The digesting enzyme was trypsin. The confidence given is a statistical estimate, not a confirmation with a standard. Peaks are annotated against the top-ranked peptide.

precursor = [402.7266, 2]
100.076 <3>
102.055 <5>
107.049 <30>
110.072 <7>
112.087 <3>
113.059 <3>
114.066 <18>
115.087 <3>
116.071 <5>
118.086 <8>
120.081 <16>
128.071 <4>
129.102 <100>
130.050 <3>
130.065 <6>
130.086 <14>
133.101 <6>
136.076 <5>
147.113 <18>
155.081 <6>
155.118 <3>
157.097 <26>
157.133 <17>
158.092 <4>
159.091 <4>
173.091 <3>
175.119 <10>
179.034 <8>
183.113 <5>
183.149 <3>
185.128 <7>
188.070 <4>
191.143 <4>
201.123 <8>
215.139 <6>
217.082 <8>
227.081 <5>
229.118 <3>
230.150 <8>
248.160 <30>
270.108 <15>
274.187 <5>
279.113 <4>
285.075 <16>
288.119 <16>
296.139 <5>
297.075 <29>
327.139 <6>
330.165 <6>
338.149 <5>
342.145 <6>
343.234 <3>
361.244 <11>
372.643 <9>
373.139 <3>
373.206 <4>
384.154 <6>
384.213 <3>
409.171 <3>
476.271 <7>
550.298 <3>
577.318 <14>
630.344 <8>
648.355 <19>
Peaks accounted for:
129.102: a(2)
157.097: b(2)
648.355: y(6)
147.113: y(1)
288.119: internal AES
270.108: internal AES-H2O
130.086: y(1)-NH3
577.318: y(5)
361.244: y(3)
630.344: y(6)-H2O
102.055: imm E
343.234: y(3)-H2O
Proposed peptide: VGAESTIK
ID confidence: 75%
Also possible: DLTNLTK (5%)